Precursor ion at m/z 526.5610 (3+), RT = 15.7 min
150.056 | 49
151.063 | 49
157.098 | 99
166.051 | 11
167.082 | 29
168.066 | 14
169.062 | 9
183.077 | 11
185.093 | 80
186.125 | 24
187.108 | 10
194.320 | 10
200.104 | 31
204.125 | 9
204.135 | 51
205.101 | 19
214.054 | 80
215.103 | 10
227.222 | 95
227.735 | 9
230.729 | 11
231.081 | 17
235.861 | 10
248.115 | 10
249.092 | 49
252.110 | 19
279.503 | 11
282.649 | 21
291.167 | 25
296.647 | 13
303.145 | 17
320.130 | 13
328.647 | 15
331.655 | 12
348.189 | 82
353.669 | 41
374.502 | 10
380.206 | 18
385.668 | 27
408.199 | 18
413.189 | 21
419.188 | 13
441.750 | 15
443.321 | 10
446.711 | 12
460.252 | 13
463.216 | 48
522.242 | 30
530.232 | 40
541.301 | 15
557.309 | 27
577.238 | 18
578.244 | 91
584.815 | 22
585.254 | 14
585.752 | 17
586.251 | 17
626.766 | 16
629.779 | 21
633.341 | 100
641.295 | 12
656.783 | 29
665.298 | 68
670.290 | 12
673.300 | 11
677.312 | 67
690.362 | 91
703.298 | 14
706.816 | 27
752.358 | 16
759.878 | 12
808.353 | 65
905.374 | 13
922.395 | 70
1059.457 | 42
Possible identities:
1. TM[Oxidation]AAQHNMVDDGSGK [99%]
Modified residues: oxidation on M2
Molecular formula: C61H100N20O25S2
Intensity explained: 45%
Cleavages seen: 11 of 14
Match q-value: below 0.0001
From protein: Macrophage-capping protein (scinlb, A5PMZ3)
Protein's organism: Danio rerio
Ions assigned:
ion	m/z
y2+	204.135
y3+	291.167
y4+	348.189
y5+	463.216
y6+	578.244
y7+	677.312
y8+	808.353
y9+	922.395
y10+	1059.457
y10++	530.232
y12++	629.779
y13++	665.298
b2+	249.092
b3+	320.130
b6++	328.647
b7++	385.668
y2-H2O+	186.125
y2-NH3+	187.108
y9-NH3+	905.374
y11-H2O++	585.254
y11-NH3++	585.752
y13-NH3++	656.783
b2-CH4SO+	185.093
b2-H2O+	231.081
internal AAQH	408.199
y11-NH3++ isotope	586.251

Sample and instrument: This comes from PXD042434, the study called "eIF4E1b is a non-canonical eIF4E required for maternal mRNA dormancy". Taxon: Danio rerio. For digestion, trypsin was used. Fragmentation was carried out by HCD.